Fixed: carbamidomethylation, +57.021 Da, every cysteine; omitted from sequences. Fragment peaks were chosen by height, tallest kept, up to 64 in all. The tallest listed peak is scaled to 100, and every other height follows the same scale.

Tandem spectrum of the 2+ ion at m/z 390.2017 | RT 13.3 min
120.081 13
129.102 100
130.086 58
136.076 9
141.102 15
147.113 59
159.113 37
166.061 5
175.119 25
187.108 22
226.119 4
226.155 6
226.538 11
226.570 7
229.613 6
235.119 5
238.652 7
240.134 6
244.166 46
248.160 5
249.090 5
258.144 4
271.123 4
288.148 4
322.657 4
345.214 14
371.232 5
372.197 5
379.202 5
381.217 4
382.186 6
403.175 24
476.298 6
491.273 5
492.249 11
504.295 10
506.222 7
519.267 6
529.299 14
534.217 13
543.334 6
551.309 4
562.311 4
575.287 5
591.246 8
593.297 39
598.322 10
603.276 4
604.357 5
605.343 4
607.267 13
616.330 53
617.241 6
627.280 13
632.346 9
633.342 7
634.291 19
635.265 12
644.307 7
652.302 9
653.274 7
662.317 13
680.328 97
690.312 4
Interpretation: VSTM[+15.9949]TPK
Reliability: almost certain
Other possibilities: none close
Error: -0.8 ppm; Matched intensity: 61%; Backbone bonds with an ion: 6 of 6; Protein: Small ribosomal subunit protein uS12 (rpsL, H9UDA2); Species: Fervidobacterium pennivorans; Residues the ladder does not order: none
Fragment ions:
120.081 13 none
129.102 100 y1-H2O
130.086 58 y1-NH3
136.076 9 none
141.102 15 none
147.113 59 y1
159.113 37 a2
166.061 5 none
175.119 25 none
187.108 22 b2
226.119 4 none
226.155 6 y2-H2O
226.538 11 none
226.570 7 none
229.613 6 none
235.119 5 none
238.652 7 none
240.134 6 none
244.166 46 y2
248.160 5 none
249.090 5 int. TM[+15.9949]
258.144 4 none
271.123 4 none
288.148 4 y5-H2O^2+
322.657 4 none
345.214 14 y3
371.232 5 none
372.197 5 none
379.202 5 none
381.217 4 none
382.186 6 none
403.175 24 none
476.298 6 none
491.273 5 none
492.249 11 y4
504.295 10 none
506.222 7 none
519.267 6 none
529.299 14 y5-CH4SO
534.217 13 none
543.334 6 none
551.309 4 none
562.311 4 none
575.287 5 y5-H2O
591.246 8 none
593.297 39 y5
598.322 10 none
603.276 4 none
604.357 5 none
605.343 4 none
607.267 13 none
616.330 53 y6-CH4SO
617.241 6 none
627.280 13 none
632.346 9 none
633.342 7 none
634.291 19 none
635.265 12 none
644.307 7 none
652.302 9 none
653.274 7 none
662.317 13 y6-H2O
680.328 97 y6
690.312 4 none

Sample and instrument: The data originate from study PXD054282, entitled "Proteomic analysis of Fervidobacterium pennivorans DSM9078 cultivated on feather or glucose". The sample analysed here came from Fervidobacterium pennivorans DSM 9078. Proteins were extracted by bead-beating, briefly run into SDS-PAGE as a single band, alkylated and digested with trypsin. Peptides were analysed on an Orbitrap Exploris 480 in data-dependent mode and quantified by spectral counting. Experimental condition: strain: DSM 9078; genome: CP003260. The digestion used trypsin. Data acquired on Orbitrap Exploris 480.